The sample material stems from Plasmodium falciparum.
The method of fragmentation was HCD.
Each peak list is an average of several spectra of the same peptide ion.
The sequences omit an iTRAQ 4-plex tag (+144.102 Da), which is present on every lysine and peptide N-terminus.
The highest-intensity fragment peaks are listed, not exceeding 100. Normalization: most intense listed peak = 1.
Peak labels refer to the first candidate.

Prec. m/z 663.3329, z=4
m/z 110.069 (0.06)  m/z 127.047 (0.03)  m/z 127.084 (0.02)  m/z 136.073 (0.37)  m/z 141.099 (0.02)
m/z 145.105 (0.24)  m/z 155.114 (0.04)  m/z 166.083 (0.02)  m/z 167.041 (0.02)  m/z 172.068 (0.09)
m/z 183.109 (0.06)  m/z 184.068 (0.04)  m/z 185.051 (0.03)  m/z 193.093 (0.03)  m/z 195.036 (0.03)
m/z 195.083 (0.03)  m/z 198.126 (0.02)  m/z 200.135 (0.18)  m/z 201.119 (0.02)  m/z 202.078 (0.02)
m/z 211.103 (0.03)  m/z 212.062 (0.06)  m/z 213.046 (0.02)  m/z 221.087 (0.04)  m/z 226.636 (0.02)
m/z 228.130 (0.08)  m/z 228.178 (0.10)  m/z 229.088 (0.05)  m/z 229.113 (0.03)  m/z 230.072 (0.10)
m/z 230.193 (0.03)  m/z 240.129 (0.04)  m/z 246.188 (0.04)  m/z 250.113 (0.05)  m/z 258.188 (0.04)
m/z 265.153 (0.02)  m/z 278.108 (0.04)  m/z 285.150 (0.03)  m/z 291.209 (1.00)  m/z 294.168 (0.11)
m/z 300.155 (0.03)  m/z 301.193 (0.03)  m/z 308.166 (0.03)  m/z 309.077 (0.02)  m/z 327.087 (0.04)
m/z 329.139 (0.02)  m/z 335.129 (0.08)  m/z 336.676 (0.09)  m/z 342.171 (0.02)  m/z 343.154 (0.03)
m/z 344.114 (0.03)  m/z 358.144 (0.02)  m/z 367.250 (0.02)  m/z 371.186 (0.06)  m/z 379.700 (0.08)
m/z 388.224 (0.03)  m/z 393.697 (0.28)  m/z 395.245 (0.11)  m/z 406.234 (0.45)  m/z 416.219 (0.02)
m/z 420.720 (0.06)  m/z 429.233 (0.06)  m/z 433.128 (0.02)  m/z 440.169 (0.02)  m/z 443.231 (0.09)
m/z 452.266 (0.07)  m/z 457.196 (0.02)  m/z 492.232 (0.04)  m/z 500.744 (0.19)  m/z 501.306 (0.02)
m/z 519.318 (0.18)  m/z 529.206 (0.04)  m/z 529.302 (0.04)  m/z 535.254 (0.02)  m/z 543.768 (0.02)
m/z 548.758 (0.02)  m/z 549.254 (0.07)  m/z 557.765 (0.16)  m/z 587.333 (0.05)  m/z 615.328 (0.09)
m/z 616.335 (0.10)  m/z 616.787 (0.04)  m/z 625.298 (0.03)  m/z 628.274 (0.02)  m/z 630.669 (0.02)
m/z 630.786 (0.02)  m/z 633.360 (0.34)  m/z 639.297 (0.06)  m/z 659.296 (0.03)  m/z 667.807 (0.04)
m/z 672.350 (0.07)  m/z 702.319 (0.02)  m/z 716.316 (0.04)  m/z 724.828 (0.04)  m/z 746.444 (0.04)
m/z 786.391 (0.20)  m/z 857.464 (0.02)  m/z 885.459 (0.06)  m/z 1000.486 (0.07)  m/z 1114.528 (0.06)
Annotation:
291.209 y1
406.234 y2
519.318 y3
633.360 y4
746.444 y5
258.188 b1
395.245 b2
198.126 b2 2+
452.266 b3
226.636 b3 2+
615.328 b4
308.166 b4 2+
672.350 b5
336.676 b5 2+
786.391 b6
393.697 b6 2+
885.459 b7
443.231 b7 2+
1000.486 b8
500.744 b8 2+
1114.528 b9
557.765 b9 2+
639.297 b10 2+
667.807 b11 2+
724.828 b12 2+
388.224 y2-H2O
501.306 y3-H2O
616.335 y4-NH3
492.232 b8-NH3 2+
548.758 b9-H2O 2+
549.254 b9-NH3 2+
630.786 b10-NH3 2+
659.296 b11-NH3 2+
716.316 b12-NH3 2+
230.193 a1
367.250 a2
587.333 a4
857.464 a7
172.068 internal GN
193.093 internal GY-CO
195.083 internal HG
200.135 internal NI-CO
201.119 internal ID-CO
202.078 internal DN-CO
221.087 internal GY
228.130 internal NI
229.088 internal NN
229.113 internal ID
230.072 internal DN
250.113 internal NY-CO
278.108 internal NY
285.150 internal GNI
329.139 internal NVD
335.129 internal YGN
342.171 internal NNI
343.154 internal NID
344.114 internal DNN
358.144 internal HGY
457.196 internal NIDN
110.069 immonium H
136.073 immonium Y
145.105 whole tag
Best hit: IHGYGNVDNYGNIDNNINIDK 99%
Calculated mass: 2649.3027 Da | Explained intensity: 81% | Bonds covered: 17 of 20 | Stretches of unproven order: I13-N16